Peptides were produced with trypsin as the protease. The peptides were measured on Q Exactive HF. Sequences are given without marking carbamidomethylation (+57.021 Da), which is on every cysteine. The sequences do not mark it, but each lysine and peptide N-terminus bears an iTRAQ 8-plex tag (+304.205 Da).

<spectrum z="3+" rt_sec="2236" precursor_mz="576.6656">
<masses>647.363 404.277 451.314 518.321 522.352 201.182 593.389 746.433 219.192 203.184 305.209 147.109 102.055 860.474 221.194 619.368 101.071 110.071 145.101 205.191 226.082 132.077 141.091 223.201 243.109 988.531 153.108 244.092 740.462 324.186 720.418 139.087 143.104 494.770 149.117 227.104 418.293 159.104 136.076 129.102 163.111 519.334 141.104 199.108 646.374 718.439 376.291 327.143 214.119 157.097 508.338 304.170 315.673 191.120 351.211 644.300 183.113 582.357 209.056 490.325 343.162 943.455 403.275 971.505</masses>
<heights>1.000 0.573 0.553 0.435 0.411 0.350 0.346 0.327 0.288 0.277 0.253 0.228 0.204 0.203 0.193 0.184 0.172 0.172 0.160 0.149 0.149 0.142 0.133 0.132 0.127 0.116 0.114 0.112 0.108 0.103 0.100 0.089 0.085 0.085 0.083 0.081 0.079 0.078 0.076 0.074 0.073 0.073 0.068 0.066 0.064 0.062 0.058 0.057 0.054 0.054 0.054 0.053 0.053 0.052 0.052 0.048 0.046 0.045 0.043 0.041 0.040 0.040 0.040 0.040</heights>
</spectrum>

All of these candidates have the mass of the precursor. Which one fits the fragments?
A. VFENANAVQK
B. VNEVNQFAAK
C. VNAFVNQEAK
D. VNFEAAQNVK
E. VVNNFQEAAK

Option B: VNEVNQFAAK.

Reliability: confident
Fragment matches:
  101.071 imm(Q)
  102.055 imm(E)
  214.119 VN internal
  226.082 NE-H2O internal
  243.109 NQ internal
  244.092 NE internal
  305.209 whole tag
  343.162 NEV internal
  404.277 b1
  451.314 y1
  490.325 a2
  518.321 b2
  522.352 y2
  593.389 y3
  619.368 a3
  647.363 b3
  718.439 a4
  740.462 y4
  746.433 b4
  860.474 b5
  971.505 b6-NH3
  988.531 b6